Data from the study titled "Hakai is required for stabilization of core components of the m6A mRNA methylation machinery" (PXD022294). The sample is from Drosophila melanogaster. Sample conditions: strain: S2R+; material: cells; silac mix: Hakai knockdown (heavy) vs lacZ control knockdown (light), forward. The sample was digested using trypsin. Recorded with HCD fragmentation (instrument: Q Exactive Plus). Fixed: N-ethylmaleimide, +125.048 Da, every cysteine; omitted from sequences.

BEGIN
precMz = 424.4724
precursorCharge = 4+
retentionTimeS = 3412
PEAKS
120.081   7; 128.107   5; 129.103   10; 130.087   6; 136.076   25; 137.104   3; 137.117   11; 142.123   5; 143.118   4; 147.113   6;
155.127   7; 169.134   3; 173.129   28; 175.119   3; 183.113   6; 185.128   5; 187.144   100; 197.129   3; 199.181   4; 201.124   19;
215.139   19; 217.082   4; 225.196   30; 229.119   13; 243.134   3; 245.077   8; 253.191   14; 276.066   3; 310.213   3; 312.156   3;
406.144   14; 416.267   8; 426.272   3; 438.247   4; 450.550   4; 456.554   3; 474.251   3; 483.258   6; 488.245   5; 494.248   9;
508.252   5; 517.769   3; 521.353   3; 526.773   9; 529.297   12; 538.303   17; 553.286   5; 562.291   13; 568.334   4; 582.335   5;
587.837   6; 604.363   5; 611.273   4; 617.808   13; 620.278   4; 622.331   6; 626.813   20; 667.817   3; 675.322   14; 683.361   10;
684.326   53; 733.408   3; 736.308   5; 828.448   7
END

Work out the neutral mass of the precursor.
The m/z less the proton mass (1.00728), all multiplied by 4, is 1693.860 Da.

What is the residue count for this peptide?
The peptide is 15 residues long.

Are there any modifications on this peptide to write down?
The answer is no.

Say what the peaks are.
147.113 -> y1 +K, 438.247 -> y4 +PGH, 828.448 -> y7 +SFR, 483.258 -> y8^2 +H, 526.773 -> y9^2 +S, 562.291 -> y10^2 +A, 626.813 -> y11^2 +E, 684.326 -> y12^2 +D, 456.554 -> y12^3, 494.248 -> y13^3 +I, 215.139 -> b2 +TI, 129.103 -> y1-H2O, 130.087 -> y1-NH3, 474.251 -> y8-H2O^2, 517.769 -> y9-H2O^2, 553.286 -> y10-H2O^2, 617.808 -> y11-H2O^2, 675.322 -> y12-H2O^2, 197.129 -> b2-H2O, 310.213 -> b3-H2O, 187.144 -> a2, 201.124 -> ID-CO internal, 217.082 -> DE-CO internal, 229.119 -> ID internal, 245.077 -> DE internal, 120.081 -> imm. F

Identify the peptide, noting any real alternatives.
TIIDEASHSFRPGHK
Est. probability: 99%